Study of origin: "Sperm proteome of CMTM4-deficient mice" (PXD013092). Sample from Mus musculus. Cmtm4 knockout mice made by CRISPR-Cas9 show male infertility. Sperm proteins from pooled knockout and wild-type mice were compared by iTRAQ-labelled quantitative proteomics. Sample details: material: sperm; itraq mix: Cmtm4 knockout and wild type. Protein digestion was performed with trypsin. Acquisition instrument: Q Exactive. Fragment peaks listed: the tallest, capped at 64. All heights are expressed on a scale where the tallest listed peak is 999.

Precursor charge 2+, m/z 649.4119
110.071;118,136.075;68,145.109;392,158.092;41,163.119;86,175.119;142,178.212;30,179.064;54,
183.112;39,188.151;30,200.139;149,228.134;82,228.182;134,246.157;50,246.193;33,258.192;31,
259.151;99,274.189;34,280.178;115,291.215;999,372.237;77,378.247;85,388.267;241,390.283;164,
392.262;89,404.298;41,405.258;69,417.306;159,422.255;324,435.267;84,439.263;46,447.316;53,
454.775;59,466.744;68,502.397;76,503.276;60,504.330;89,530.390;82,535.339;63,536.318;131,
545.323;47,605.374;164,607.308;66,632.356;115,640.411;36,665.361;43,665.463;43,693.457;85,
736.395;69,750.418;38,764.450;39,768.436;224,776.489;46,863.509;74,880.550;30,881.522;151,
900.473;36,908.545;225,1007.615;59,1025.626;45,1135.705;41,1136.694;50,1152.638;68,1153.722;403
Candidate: (itraq4)-K(itraq4)IYTNVK(itraq4)
Est. probability: 98%
Next best: none close
PTMs: an iTRAQ 4-plex tag on the N-terminus, an iTRAQ 4-plex tag on K1 and an iTRAQ 4-plex tag on K7; Chemical formula: C52[13C]9H104N13[15N]3O14; Share of listed intensity explained: 47%; Cleavages seen: 6 of 6; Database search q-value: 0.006; Protein: Transmembrane 9 superfamily member 3 (Tm9sf3, Q9ET30); Organism: Mus musculus
Annotation:
110.071;118 [?],136.075;68 [Imm-Y],145.109;392 [intact tag],158.092;41 [?],163.119;86 [?],175.119;142 [?],178.212;30 [?],179.064;54 [?],
183.112;39 [?],188.151;30 [?],200.139;149 [?],228.134;82 [?],228.182;134 [?],246.157;50 [?],246.193;33 [?],258.192;31 [?],
259.151;99 [?],274.189;34 [y1-NH3],280.178;115 [?],291.215;999 [y1],372.237;77 [?],378.247;85 [?],388.267;241 [?],390.283;164 [y2],
392.262;89 [?],404.298;41 [?],405.258;69 [?],417.306;159 [b1],422.255;324 [?],435.267;84 [?],439.263;46 [?],447.316;53 [?],
454.775;59 [b5++],466.744;68 [?],502.397;76 [a2],503.276;60 [?],504.330;89 [y3],530.390;82 [b2],535.339;63 [?],536.318;131 [?],
545.323;47 [?],605.374;164 [y4],607.308;66 [?],632.356;115 [?],640.411;36 [parent-H2O++],665.361;43 [?],665.463;43 [a3],693.457;85 [b3],
736.395;69 [?],750.418;38 [?],764.450;39 [?],768.436;224 [y5],776.489;46 [b4-H2O],863.509;74 [y6-H2O],880.550;30 [a5],881.522;151 [y6],
900.473;36 [?],908.545;225 [b5],1007.615;59 [b6],1025.626;45 [?],1135.705;41 [?],1136.694;50 [?],1152.638;68 [?],1153.722;403 [?]